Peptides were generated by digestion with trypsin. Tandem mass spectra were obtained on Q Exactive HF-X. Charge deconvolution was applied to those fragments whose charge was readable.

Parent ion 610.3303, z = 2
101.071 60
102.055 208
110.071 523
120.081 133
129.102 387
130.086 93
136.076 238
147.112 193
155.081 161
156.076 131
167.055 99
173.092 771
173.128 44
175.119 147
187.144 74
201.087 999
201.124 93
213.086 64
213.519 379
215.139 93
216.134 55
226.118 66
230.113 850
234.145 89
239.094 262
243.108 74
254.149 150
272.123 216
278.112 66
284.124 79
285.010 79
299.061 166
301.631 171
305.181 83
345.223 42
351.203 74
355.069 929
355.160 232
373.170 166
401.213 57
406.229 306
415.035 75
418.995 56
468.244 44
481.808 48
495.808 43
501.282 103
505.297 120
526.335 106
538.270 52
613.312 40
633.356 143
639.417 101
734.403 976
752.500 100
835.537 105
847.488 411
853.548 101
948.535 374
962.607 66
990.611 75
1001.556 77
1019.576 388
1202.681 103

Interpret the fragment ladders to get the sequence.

With a charge of 2+, the precursor at m/z 610.3303 amounts to 1218.646 Da as a neutral molecule.

Stepping through the y ions from the C-terminus, beginning from water plus a proton (19.018):
y1 147.112: +128.094 = K
y2 234.145: +87.033 = S
y3 305.181: +71.036 = A
y4 406.229: +101.048 = T
y5 505.297: +99.068 = V
y6 633.356: +128.059 = Q
y7 734.403: +101.047 = T
y8 847.488: +113.085 = L/I
y9 948.535: +101.047 = T
y10 1019.576: +71.041 = A
Remainder from the last y ion to MH+: 200.08 = a gap, perhaps A + E

With a proton (1.007) as the starting point, the b ladder from the N-terminus reads:
b2 201.087: +200.080 = a gap, perhaps A + E
b3 272.123: +71.036 = A
b4 373.170: +101.047 = T

That gives {200.080}ATLTQVTASK; these steps do not settle the rest. I and L are not distinguished.

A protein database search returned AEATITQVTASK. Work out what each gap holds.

The gap of 200.080 is AE, calculated 200.080.
The whole peptide comes to 1218.646 Da, against 1218.646 measured.

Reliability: secure, 99%
Matched peaks: 147.112: y(1); 234.145: y(2); 305.181: y(3); 406.229: y(4); 505.297: y(5); 633.356: y(6); 734.403: y(7); 847.488: y(8); 948.535: y(9); 1019.576: y(10); 201.087: b(2); 272.123: b(3); 373.170: b(4); 129.102: y(1)-18; 130.086: y(1)-17; 216.134: y(2)-18; 1001.556: y(10)-18; 501.282: y(10)-18(2+); 355.160: b(4)-18; 468.244: b(5)-18; 173.092: a(2); 173.128: internal-VT-28; 187.144: internal-TI-28; 201.124: internal-VT; 215.139: internal-TI; 230.113: internal-TQ; 101.071: Imm-Q; 102.055: Imm-E